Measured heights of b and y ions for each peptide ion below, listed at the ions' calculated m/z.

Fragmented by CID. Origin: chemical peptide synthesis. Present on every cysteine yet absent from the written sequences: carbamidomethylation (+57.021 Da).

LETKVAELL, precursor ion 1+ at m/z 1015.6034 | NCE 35
mz: 344.182; RelativeIntensity: 1; annotation: b(3)
mz: 472.277; RelativeIntensity: 5; annotation: b(4)
mz: 571.345; RelativeIntensity: 14; annotation: b(5)
mz: 642.382; RelativeIntensity: 35; annotation: b(6)
mz: 672.429; RelativeIntensity: 5; annotation: y(6)
mz: 771.425; RelativeIntensity: 32; annotation: b(7)
mz: 773.477; RelativeIntensity: 20; annotation: y(7)
mz: 884.509; RelativeIntensity: 100; annotation: b(8)
mz: 902.519; RelativeIntensity: 2; annotation: y(8)

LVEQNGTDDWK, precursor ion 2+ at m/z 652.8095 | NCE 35
mz: 213.160; RelativeIntensity: 21; annotation: b(2)
mz: 333.192; RelativeIntensity: 46; annotation: y(2)
mz: 342.202; RelativeIntensity: 11; annotation: b(3)
mz: 418.183; RelativeIntensity: 2; annotation: y(7) 2+
mz: 448.219; RelativeIntensity: 15; annotation: y(3)
mz: 470.261; RelativeIntensity: 9; annotation: b(4)
mz: 482.212; RelativeIntensity: 2; annotation: y(8) 2+
mz: 546.733; RelativeIntensity: 48; annotation: y(9) 2+
mz: 563.246; RelativeIntensity: 23; annotation: y(4)
mz: 584.304; RelativeIntensity: 15; annotation: b(5)
mz: 596.267; RelativeIntensity: 15; annotation: y(10) 2+
mz: 641.325; RelativeIntensity: 3; annotation: b(6)
mz: 664.294; RelativeIntensity: 12; annotation: y(5)
mz: 721.315; RelativeIntensity: 54; annotation: y(6)
mz: 742.373; RelativeIntensity: 5; annotation: b(7)
mz: 835.358; RelativeIntensity: 59; annotation: y(7)
mz: 857.400; RelativeIntensity: 9; annotation: b(8)
mz: 963.417; RelativeIntensity: 35; annotation: y(8)
mz: 972.427; RelativeIntensity: 37; annotation: b(9)
mz: 1092.459; RelativeIntensity: 100; annotation: y(9)
mz: 1158.506; RelativeIntensity: 9; annotation: b(10)
mz: 1191.528; RelativeIntensity: 3; annotation: y(10)

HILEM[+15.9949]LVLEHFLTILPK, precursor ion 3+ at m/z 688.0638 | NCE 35
mz: 244.166; RelativeIntensity: 19; annotation: y(2)
mz: 251.150; RelativeIntensity: 14; annotation: b(2)
mz: 357.250; RelativeIntensity: 9; annotation: y(3)
mz: 364.234; RelativeIntensity: 1; annotation: b(3)
mz: 377.202; RelativeIntensity: 2; annotation: b(6) 2+
mz: 426.736; RelativeIntensity: 4; annotation: b(7) 2+
mz: 470.334; RelativeIntensity: 3; annotation: y(4)
mz: 483.278; RelativeIntensity: 3; annotation: b(8) 2+
mz: 484.800; RelativeIntensity: 10; annotation: y(8) 2+
mz: 493.277; RelativeIntensity: 3; annotation: b(4)
mz: 549.321; RelativeIntensity: 2; annotation: y(9) 2+
mz: 571.381; RelativeIntensity: 10; annotation: y(5)
mz: 605.863; RelativeIntensity: 7; annotation: y(10) 2+
mz: 616.329; RelativeIntensity: 14; annotation: b(10) 2+
mz: 640.312; RelativeIntensity: 7; annotation: b(5)
mz: 655.398; RelativeIntensity: 7; annotation: y(11) 2+
mz: 711.940; RelativeIntensity: 1; annotation: y(12) 2+
mz: 746.405; RelativeIntensity: 11; annotation: b(12) 2+
mz: 753.396; RelativeIntensity: 10; annotation: b(6)
mz: 785.457; RelativeIntensity: 8; annotation: y(13) 2+
mz: 796.929; RelativeIntensity: 19; annotation: b(13) 2+
mz: 831.534; RelativeIntensity: 26; annotation: y(7)
mz: 849.979; RelativeIntensity: 8; annotation: y(14) 2+
mz: 852.465; RelativeIntensity: 13; annotation: b(7)
mz: 853.471; RelativeIntensity: 31; annotation: b(14) 2+
mz: 906.521; RelativeIntensity: 100; annotation: y(15) 2+
mz: 910.013; RelativeIntensity: 51; annotation: b(15) 2+
mz: 958.539; RelativeIntensity: 1; annotation: b(16) 2+
mz: 963.063; RelativeIntensity: 23; annotation: y(16) 2+
mz: 965.549; RelativeIntensity: 6; annotation: b(8)
mz: 968.593; RelativeIntensity: 14; annotation: y(8)
mz: 1094.591; RelativeIntensity: 11; annotation: b(9)
mz: 1097.635; RelativeIntensity: 8; annotation: y(9)
mz: 1210.719; RelativeIntensity: 8; annotation: y(10)
mz: 1569.907; RelativeIntensity: 3; annotation: y(13)